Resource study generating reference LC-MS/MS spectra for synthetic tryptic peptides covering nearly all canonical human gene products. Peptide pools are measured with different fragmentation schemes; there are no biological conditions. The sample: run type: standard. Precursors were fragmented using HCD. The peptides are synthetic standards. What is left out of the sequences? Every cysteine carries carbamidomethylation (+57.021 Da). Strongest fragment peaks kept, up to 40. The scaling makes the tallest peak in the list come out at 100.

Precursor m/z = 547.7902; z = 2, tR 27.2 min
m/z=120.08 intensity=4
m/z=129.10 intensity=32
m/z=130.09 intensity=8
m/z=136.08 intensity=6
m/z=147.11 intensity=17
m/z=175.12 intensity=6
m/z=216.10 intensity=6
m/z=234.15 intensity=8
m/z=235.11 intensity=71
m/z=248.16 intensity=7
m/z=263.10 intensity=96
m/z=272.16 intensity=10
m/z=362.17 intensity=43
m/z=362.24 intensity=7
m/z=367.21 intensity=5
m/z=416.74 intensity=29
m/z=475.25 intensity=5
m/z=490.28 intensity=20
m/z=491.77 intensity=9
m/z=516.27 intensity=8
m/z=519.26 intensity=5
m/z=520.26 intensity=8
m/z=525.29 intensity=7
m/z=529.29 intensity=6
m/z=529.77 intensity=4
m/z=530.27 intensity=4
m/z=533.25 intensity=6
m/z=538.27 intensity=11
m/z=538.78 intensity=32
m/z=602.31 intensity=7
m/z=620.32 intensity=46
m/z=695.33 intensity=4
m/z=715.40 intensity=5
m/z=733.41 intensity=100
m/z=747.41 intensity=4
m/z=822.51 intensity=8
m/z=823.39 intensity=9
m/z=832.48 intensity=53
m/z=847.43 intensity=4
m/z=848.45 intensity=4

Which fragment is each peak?
147.11  y1 +K
234.15  y2 +S
362.24  y3 +K
620.32  y5 +EE
733.41  y6 +L
367.21  y6(2+)
832.48  y7 +V
416.74  y7(2+)
490.28  y8(2+) +F
263.10  b2 +DF
362.17  b3 +V
475.25  b4 +L
129.10  y1-H2O
130.09  y1-NH3
602.31  y5-H2O
715.40  y6-H2O
235.11  a2
538.78  parent-H2O(2+)
120.08  immonium F

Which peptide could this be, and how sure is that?
1. DFVLEEKSK, 99%

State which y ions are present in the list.
y1, y2, y3, y5, y6, y7 and y8.

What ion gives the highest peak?
At m/z 733.41 the ion is y6, which denotes the last 6 residues (LEEKSK), charge 1+.